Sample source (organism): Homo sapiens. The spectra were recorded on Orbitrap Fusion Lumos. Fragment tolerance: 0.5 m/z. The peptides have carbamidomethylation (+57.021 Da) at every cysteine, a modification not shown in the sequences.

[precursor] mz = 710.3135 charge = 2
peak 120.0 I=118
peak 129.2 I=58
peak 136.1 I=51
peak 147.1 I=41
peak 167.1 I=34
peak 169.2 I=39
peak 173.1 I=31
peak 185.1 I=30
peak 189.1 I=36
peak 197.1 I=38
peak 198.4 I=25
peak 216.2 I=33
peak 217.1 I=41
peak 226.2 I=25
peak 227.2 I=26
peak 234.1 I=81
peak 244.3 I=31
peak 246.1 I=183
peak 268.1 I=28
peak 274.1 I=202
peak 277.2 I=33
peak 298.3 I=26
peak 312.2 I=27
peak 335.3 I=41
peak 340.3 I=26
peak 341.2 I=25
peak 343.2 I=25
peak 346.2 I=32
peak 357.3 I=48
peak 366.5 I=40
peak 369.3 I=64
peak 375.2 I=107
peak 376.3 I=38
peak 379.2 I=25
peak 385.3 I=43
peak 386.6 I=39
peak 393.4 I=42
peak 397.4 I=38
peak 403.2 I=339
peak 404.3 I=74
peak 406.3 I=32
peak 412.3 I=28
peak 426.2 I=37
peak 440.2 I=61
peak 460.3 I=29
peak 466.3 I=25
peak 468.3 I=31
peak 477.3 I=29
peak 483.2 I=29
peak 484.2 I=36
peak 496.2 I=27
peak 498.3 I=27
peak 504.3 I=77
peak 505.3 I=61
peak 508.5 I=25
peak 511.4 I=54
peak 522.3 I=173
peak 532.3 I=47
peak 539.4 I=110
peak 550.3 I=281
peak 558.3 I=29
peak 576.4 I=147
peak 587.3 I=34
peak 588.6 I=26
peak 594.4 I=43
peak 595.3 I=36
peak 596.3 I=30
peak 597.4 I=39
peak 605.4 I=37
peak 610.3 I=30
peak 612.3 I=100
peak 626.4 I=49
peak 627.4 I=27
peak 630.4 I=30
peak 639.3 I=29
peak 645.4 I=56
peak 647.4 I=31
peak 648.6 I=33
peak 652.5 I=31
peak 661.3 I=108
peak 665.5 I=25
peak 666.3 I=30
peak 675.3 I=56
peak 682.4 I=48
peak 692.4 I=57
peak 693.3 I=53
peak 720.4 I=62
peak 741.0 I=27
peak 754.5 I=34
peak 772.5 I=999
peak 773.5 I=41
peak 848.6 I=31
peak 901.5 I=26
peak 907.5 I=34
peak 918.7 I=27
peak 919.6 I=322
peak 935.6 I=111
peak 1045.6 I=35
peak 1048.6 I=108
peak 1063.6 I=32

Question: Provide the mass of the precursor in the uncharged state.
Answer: The m/z less the proton mass (1.00728), all multiplied by 2, is 1418.612 Da.

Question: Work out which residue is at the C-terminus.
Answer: K, lysine.

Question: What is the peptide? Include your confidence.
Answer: GS[Phospho]FEFPVGDAVSK
Conf.: 99%

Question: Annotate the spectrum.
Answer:
- 120.0: imm. F
- 129.2: y1-H2O
- 147.1: y1
- 197.1: a2
- 234.1: y2
- 274.1: b3-H3PO4
- 403.2: b4-H3PO4
- 404.3: y4
- 483.2: b4-H2O
- 550.3: b5-H3PO4
- 576.4: y6
- 647.4: b6-H3PO4
- 661.3: prec-H3PO4^2+
- 675.3: y7
- 754.5: y8-H2O
- 772.5: y8
- 773.5: y8 13C
- 919.6: y9
- 1048.6: y10

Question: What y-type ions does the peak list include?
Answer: y1, y2, y4, y6, y7, y8, y9 and y10.

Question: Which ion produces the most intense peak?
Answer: m/z: 772.5 | Ion: y8 | Description: the last 8 residues (PVGDAVSK), charge 1+

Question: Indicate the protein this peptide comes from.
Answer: Complement C4-A (C4A, P0C0L4), residues 917 to 929; the same sequence is also encoded elsewhere (other genes: 1).